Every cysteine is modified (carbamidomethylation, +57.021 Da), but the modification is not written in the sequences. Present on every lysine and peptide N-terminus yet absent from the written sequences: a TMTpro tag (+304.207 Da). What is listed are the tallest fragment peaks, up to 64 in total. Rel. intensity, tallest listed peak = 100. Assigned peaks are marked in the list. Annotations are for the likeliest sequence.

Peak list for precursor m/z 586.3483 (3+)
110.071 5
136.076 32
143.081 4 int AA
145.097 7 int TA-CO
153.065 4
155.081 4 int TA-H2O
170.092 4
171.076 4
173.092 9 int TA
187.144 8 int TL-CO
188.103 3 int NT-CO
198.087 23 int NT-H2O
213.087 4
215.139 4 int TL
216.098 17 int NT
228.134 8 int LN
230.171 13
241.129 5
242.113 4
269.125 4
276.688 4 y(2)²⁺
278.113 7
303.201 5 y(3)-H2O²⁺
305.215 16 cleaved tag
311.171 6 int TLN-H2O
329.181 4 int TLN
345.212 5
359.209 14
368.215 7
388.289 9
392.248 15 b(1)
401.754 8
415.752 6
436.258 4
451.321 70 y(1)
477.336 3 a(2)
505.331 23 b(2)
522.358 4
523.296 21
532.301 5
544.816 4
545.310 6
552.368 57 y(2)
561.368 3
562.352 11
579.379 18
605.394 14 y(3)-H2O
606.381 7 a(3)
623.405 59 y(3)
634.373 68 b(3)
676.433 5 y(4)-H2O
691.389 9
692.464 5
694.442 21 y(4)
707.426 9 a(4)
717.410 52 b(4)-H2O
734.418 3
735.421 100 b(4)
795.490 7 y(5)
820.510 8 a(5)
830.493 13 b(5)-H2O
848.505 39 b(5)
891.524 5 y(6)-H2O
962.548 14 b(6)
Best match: SLETLNTAATK (99%)
Chemical formula: C64[13C]14H135N15[15N]4O25 | Calculated mass: 1756.0228 Da | Mass error: +0.2 ppm | Explained intensity: 76% | Bond coverage: 10 of 10 | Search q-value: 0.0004 | Taxon: Homo sapiens | Precursor neutral mass: 1756.023 Da | Order not fixed by the main ion series: none

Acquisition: The origin of the sample is Homo sapiens. Conditions of this sample: material: cells. The protease used was trypsin. The fragmentation method was HCD.